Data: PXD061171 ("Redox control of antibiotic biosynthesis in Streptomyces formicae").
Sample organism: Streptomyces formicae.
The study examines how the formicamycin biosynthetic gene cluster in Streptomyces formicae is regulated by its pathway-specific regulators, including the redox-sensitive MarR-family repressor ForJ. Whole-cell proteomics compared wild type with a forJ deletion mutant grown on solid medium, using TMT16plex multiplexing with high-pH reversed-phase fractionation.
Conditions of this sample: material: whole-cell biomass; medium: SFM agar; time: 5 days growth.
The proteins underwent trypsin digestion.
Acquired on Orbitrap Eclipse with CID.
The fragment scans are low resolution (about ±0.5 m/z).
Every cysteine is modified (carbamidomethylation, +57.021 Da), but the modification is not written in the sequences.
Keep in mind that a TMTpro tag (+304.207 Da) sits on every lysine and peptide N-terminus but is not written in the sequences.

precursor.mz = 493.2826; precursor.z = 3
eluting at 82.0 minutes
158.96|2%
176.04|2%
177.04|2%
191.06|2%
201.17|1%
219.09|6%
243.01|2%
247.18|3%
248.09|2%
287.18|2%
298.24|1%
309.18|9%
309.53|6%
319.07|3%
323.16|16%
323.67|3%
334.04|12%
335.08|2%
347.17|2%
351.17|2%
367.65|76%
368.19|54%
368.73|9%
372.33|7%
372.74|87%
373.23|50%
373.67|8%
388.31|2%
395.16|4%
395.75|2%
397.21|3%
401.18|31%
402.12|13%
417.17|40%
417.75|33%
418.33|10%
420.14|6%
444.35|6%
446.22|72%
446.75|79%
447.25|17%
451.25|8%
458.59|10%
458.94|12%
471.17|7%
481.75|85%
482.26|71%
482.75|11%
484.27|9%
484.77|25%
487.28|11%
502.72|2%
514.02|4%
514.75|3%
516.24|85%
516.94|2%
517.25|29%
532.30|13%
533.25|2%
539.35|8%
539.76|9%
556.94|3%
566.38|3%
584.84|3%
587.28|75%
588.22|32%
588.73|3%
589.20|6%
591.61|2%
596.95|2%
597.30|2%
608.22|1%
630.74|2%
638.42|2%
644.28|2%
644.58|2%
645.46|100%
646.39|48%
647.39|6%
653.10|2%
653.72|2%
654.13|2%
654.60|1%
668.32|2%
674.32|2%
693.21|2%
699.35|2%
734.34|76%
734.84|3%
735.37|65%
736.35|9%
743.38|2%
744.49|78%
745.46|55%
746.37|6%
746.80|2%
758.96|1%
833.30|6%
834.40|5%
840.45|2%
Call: LGGIVFADPER
Match confidence: 99%
Mods: only the fixed ones | Formula: C61[13C]7H109N15[15N]2O19 | Error: -0.1 ppm | Intensity explained: 54% | Bond coverage: 6 of 10 | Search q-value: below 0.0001 | Protein match: Dephospho-CoA kinase (coaE, A0A291Q662) | Stretches of unproven order: L1-G3, P9-R11
Peaks accounted for:
ion	m/z
y6^2	367.65
b5^2	372.74
y3	401.18
y7^2	417.17
b6^2	446.75
b7^2	481.75
precursor-H2O^3	487.28
y4	516.24
b3	532.30
b3+i	533.25
b8^2	539.76
y5	587.28
y5+i	588.22
b4	645.46
b4+i	646.39
y6	734.34
b5	744.49